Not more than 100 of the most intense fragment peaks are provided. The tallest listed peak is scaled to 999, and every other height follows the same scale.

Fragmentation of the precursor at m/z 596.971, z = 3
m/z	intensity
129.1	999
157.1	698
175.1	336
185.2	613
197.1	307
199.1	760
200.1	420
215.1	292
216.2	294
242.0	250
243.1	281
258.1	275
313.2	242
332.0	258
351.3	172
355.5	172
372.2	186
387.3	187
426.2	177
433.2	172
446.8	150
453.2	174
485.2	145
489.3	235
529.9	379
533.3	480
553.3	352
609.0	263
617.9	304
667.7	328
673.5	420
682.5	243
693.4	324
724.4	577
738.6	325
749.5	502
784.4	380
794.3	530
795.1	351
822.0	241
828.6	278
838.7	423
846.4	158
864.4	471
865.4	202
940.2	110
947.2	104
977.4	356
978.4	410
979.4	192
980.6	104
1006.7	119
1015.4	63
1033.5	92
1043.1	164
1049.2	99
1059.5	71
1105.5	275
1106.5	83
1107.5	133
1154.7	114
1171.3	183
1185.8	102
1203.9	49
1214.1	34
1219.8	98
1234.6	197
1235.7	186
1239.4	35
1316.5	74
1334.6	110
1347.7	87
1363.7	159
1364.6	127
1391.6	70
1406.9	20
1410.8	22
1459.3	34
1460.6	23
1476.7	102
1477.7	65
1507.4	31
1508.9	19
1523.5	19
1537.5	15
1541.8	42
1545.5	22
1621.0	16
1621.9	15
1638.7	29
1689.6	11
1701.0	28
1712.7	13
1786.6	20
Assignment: IAQLEEQLDSETKER
Certainty: confident, 99%
Intensity explained: 38% | Backbone bonds with an ion: 11 of 14 | Protein: Myosin-9 (myh9.S, A0A1L8GGP5) | Protein's organism: Xenopus laevis | Neutral mass: 1787.891 Da
Fragment annotation: 157.1 [a2 or y1-H2O] | 175.1 [y1] | 185.2 [b2] | 313.2 [b3] | 426.2 [b4] | 489.3 [y8 2+] | 533.3 [y4] | 553.3 [y9 2+] | 609.0 [y10-H2O 2+] | 617.9 [y10 2+] | 682.5 [y11 2+] | 738.6 [y12 2+] | 749.5 [y6] | 838.7 [y14 2+] | 846.4 [y7-H2O] | 864.4 [y7] | 865.4 [y7 iso1] | 977.4 [y8] | 1105.5 [y9] | 1106.5 [y9 iso1] | 1234.6 [y10] | 1235.7 [y10 iso1] | 1363.7 [y11] | 1364.6 [y11 iso1] | 1476.7 [y12] | 1477.7 [y12 iso1]

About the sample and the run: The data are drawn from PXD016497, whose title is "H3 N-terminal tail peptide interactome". Species of origin: Xenopus laevis. The sample: material: egg extract; extract: biotinylated H3.3 N-terminal tail peptide pull-down, streptavidin beads. The digest was prepared with trypsin. Note that the data were acquired on Orbitrap Fusion with HCD fragmentation. Fragments were measured at unit resolution, so match them within 0.5 m/z.